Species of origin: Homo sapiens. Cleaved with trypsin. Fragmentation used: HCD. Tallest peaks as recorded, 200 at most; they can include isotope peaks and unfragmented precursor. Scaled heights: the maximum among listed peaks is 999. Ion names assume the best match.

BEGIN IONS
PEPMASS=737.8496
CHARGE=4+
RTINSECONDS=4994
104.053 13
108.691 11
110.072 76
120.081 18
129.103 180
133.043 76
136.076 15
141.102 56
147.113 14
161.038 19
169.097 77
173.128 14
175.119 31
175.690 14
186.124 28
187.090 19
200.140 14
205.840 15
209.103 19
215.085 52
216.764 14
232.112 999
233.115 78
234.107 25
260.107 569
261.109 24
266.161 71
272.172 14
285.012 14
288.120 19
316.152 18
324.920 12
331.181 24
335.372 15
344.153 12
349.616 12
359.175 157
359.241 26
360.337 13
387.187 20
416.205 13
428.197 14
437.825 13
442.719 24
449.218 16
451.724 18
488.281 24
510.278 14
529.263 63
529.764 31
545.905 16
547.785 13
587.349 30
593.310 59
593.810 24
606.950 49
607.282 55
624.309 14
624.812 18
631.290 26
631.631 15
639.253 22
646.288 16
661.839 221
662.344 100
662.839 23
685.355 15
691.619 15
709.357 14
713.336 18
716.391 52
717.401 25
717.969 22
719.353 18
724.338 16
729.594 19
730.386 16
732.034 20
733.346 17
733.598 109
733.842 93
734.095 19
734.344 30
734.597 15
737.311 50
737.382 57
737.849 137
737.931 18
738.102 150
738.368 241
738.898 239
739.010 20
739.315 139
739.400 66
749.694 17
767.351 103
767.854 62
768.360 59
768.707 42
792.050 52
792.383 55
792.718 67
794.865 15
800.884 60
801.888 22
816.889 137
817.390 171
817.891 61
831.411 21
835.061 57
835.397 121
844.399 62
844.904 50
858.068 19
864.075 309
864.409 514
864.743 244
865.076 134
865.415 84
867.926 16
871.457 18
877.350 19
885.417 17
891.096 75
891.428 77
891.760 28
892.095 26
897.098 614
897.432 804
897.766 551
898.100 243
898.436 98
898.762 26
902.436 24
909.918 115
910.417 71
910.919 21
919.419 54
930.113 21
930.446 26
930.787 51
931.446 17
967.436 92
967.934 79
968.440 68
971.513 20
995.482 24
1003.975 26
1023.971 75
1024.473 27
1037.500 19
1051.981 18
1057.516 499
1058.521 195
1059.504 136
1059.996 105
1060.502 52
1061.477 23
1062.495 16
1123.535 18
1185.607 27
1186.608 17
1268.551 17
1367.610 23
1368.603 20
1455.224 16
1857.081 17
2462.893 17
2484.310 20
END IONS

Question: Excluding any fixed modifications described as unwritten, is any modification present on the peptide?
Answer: Yep: carbamidomethylation on C1.

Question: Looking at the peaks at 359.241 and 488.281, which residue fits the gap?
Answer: A residue mass of 129.043, that of glutamate (E), matches the observed gap of 129.040.

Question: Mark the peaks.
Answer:
ion	m/z
y1	175.119
y3	359.241
y4	488.281
y5	587.349
y6	716.391
y9	1057.516
y9++	529.263
y10	1185.607
y10++	593.310
y11++	661.839
y12++	719.353
y13++	800.884
y14++	844.399
y15++	909.918
y15+++	606.950
y16++	967.436
y17++	1023.971
y19++	1123.535
y21+++	792.050
y22+++	835.061
y23+++	864.075
y24+++	897.098
y25+++	930.113
b2	260.107
b3	359.175
b6	646.288
b8	831.411
b8++	416.205
b9	902.436
b9++	451.724
y14-H2O++	835.397
b4-H2O	428.197
b9-NH3	885.417
b9-H2O++	442.719
a1	133.043
a2	232.112
a3	331.181
prec-H2O++++	733.346
prec-NH3++++	733.598
prec++++	737.849
GK internal	186.124
KA internal	200.140
HK internal	266.161
SEA internal	288.120
VSE internal	316.152
VSEA internal	387.187
imm M	104.053
imm H	110.072
imm Y	136.076
a2 isotope	233.115
b2 isotope	261.109
y9++ isotope	529.764
y10++ isotope	593.810
y15+++ isotope	607.282
y11++ isotope	662.344
y6 isotope	717.401
prec-NH3++++ isotope	733.842
prec-NH3++++ 2nd isotope	734.095
prec-NH3++++ 3rd isotope	734.344
prec++++ isotope	738.102
y21+++ isotope	792.383
y21+++ 2nd isotope	792.718
y14++ isotope	844.904
y23+++ isotope	864.409
y23+++ 2nd isotope	864.743
y23+++ 3rd isotope	865.076
y24+++ isotope	897.432
y24+++ 2nd isotope	897.766
y24+++ 3rd isotope	898.100
y15++ isotope	910.417
y15++ 2nd isotope	910.919
y25+++ isotope	930.446
y25+++ 2nd isotope	930.787
y16++ isotope	967.934
y16++ 2nd isotope	968.440
y17++ isotope	1024.473
y9 isotope	1058.521
y10 isotope	1186.608

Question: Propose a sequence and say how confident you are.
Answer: C[+57.0215]VVSEAGKALDMSYDHKPEDEVELAR
Assignment confidence: 0.99

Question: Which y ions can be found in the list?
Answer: y1, y3, y4, y5, y6, y9, y10, y11, y12, y13, y14, y15, y16, y17, y19, y21, y22, y23, y24 and y25.

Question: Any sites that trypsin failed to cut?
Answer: Total missed: 1 (after K8).

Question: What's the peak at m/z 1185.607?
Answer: m/z 1185.607 is y10: the last 10 residues (KPEDEVELAR), charge 1+.

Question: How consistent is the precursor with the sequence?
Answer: Calculated m/z: 737.8496; error: 0.0 ppm.